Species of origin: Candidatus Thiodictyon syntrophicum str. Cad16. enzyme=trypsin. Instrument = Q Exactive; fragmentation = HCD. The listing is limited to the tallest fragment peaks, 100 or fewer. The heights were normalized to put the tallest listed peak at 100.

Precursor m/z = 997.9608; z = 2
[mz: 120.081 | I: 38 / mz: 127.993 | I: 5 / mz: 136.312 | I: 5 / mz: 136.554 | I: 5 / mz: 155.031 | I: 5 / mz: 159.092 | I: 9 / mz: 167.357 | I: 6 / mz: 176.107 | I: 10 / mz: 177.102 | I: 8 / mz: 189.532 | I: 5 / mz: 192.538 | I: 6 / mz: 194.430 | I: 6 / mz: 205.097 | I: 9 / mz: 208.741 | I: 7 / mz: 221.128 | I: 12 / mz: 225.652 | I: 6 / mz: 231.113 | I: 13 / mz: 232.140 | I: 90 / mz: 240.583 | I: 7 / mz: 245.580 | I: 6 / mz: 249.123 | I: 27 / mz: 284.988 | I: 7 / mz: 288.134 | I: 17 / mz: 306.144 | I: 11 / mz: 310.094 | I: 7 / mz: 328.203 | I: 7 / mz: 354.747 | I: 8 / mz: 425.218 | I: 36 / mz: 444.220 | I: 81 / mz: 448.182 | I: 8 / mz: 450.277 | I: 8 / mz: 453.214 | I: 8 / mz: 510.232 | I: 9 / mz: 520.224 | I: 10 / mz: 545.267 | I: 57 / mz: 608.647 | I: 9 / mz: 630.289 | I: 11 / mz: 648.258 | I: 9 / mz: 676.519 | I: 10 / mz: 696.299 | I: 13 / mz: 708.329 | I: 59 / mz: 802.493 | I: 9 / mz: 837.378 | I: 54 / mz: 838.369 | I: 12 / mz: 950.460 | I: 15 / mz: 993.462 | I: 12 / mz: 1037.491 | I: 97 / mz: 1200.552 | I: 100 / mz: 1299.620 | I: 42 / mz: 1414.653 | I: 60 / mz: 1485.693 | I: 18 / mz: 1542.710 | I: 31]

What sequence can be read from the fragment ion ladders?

Given a precursor m/z of 997.9608 and a charge of 2+, the neutral mass equals 1993.907 Da.

Series: y; read from: C-terminus; start: water plus a proton (19.018):
y2 232.140: +213.122 = a mass that would fit G + R, or N + V
y4 444.220: +212.080 = a mass that would fit D + P
y5 545.267: +101.047 = T
y6 708.329: +163.062 = Y
y7 837.378: +129.049 = E
y8 950.460: +113.082 = L/I
y9 1037.491: +87.031 = S
y10 1200.552: +163.061 = Y
y11 1299.620: +99.068 = V
y12 1414.653: +115.033 = D
y13 1485.693: +71.040 = A
y14 1542.710: +57.017 = G
Gap from the last y ion to MH+: 452.20 = residues not identified by this step

b ladder from the N-terminus, baseline proton = 1.007:
b2 249.123: +248.116 = a mass that would fit F + T
b3 306.144: +57.021 = G
b4 453.214: +147.070 = F
b5 510.232: +57.018 = G
b? 696.299: +186.067 = a mass that would fit W, or A + D, or E + G

Reading, N- to C-terminus: {248.116}GFGADVYSLEYT{212.080}{213.122} (unresolved stretches are given as masses). L stands for leucine or isoleucine, which have the same mass.

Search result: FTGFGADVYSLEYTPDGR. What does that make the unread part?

Gap 248.116 -> FT (248.116)
Gap 212.080 -> PD (212.080)
Gap 213.122 -> GR (213.123)
Peptide mass: 1993.906 Da (calculated).

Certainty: 99%
Matched peaks: 120.081: imm F | 177.102: internal GF-CO | 205.097: internal GF | 221.128: a_2 | 231.113: b_2-H2O | 232.140: y_2 | 249.123: b_2 | 288.134: b_3-H2O | 306.144: b_3 | 425.218: a_4 | 444.220: y_4 | 453.214: b_4 | 510.232: b_5 | 545.267: y_5 | 696.299: b_7 | 708.329: y_6 | 837.378: y_7 | 950.460: y_8 | 1037.491: y_9 | 1200.552: y_10 | 1299.620: y_11 | 1414.653: y_12 | 1485.693: y_13 | 1542.710: y_14